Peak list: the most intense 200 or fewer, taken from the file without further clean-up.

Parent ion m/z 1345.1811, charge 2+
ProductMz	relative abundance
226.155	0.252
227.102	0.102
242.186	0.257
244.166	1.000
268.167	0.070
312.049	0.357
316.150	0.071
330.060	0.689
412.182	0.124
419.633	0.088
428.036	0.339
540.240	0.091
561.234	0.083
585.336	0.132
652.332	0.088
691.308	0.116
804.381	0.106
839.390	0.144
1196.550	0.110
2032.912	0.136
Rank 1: ATLKPEGQQALDQLYTQLSNMDPK
Reliability: low
Also possible: -
Precursor neutral mass: 2688.348 Da
Annotation:
mz,ion
244.166,y2+
226.155,y2-H2O+
412.182,int PEGQ
691.308,y6+
1196.550,y10+
804.381,y7+
540.240,int PEGQQ
268.167,b3-H2O+

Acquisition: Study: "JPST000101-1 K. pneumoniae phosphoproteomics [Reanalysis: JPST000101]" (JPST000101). The sample originates from Klebsiella pneumoniae. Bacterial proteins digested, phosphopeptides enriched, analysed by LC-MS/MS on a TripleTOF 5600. Recorded for this sample: extract: phosphopeptide enrichment. The proteins had been digested by trypsin. Source instrument: TripleTOF 5600.